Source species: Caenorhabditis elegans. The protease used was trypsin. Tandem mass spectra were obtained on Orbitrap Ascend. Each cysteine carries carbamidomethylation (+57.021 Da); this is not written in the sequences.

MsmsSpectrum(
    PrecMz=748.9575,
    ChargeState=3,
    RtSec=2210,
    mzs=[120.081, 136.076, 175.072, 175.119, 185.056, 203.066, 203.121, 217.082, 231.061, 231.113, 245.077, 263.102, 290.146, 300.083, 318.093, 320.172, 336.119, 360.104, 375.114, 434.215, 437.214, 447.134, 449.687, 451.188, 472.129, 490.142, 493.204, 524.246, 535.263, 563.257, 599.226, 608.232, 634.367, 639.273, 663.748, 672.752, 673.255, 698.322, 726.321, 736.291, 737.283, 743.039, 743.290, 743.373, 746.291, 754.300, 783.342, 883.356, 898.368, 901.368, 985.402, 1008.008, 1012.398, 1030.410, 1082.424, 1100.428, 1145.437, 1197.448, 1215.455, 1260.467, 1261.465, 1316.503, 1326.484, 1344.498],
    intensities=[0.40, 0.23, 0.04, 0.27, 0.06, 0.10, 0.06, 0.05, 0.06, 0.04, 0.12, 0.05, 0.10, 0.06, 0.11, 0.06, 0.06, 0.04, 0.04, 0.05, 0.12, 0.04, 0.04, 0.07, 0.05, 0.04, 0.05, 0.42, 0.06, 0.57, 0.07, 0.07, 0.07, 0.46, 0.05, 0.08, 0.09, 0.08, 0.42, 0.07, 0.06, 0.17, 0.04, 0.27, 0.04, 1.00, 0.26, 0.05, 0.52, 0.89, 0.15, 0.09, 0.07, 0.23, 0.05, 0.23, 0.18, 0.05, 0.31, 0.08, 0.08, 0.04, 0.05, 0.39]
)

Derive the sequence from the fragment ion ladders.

A neutral mass of 2243.851 Da follows from the precursor at m/z 748.9575 with charge 3+.

y ladder from the C-terminus, baseline water + proton = 19.018:
y1 175.119: +156.101 = R
y2 290.146: +115.027 = D
y3 437.214: +147.068 = F
y4 524.246: +87.032 = S
y5 639.273: +115.027 = D
y6 754.300: +115.027 = D
y7 901.368: +147.068 = F
y8 1030.410: +129.042 = E
y9 1145.437: +115.027 = D
y10 1260.467: +115.030 = D
Last y ion to whole peptide (MH+): 984.39 = an open gap

b series | from N-terminus | start H+ (1.007):
b2 320.172: +319.165 = tentatively R + Y, order unknown
b? 434.215: +114.043 = a mass that would fit N, or G + G
b? 563.257: +129.042 = E
b? 726.321: +163.064 = Y
b? 783.342: +57.021 = G
b? 898.368: +115.026 = D
b? 985.402: +87.034 = S
b? 1100.428: +115.026 = D
b? 1215.455: +115.027 = D
b? 1344.498: +129.043 = E

Combined: [319.165 Da][114.043 Da]EYGDSDDEFDDSFDR. These steps give only the mass of each gap.

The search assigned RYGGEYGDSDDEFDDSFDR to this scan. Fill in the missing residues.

RY accounts for the 319.165 gap (calc. 319.164).
GG accounts for the 114.043 gap (calc. 114.043).
The whole peptide comes to 2243.852 Da, against 2243.851 measured.

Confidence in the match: very strong
Matched peaks: imm. F 120.081; imm. Y 136.076; internal DS-CO 175.072; y(1) 175.119; internal DS-H2O 185.056; internal DS 203.066; internal DE-CO 217.082; internal DD 231.061; internal DE 245.077; internal FD 263.102; y(2) 290.146; internal DSD-H2O 300.083; internal DSD 318.093; b(2) 320.172; internal YGD 336.119; internal DDE 360.104; internal GDSD 375.114; b(4) 434.215; y(3) 437.214; internal SDDE 447.134; b(8)^2+ 449.687; y(7)^2+ 451.188; b(9)^2+ 493.204; y(4) 524.246; a(5) 535.263; b(5) 563.257; b(11)-H2O^2+ 599.226; b(11)^2+ 608.232; y(5) 639.273; b(12)-H2O^2+ 663.748; b(12)^2+ 672.752; b(12)^2+ isotope 673.255; a(6) 698.322; b(6) 726.321; y(6)-H2O 736.291; precursor-NH3^3+ 743.290; b(13)^2+ 746.291; y(6) 754.300; b(7) 783.342; y(7)-H2O 883.356; b(8) 898.368; y(7) 901.368; b(9) 985.402; y(8)-H2O 1012.398; y(8) 1030.410; b(10)-H2O 1082.424; b(10) 1100.428; y(9) 1145.437; b(11)-H2O 1197.448; b(11) 1215.455; y(10) 1260.467; y(10) isotope 1261.465; a(12) 1316.503; b(12)-H2O 1326.484; b(12) 1344.498